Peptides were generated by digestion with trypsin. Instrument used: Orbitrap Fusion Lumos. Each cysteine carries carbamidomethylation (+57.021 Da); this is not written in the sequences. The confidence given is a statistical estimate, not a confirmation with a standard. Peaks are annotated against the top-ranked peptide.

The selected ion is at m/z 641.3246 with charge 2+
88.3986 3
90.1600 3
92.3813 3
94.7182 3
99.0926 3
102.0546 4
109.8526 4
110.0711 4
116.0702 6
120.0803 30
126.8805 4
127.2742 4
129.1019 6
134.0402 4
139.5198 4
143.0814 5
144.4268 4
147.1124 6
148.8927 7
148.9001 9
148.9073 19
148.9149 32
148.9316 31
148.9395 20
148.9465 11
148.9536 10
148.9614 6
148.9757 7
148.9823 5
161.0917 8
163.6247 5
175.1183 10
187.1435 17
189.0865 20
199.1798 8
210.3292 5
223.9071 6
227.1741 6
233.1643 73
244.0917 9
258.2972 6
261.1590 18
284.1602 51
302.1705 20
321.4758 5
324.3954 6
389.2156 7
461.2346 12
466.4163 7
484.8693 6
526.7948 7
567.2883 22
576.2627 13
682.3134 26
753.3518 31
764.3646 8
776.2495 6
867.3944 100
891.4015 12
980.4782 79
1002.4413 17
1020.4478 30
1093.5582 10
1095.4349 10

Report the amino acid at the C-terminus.
Arginine (R).

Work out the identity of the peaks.
175.1183 (y1) | 567.2883 (y4) | 682.3134 (y5) | 753.3518 (y6) | 867.3944 (y7) | 980.4782 (y8) | 1093.5582 (y9) | 189.0865 (b2) | 302.1705 (b3) | 284.1602 (b3-H2O) | 161.0917 (a2) | 199.1798 (internal-IL-CO) | 227.1741 (internal-IL)

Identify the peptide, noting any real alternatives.
STILNADTYQR (confident)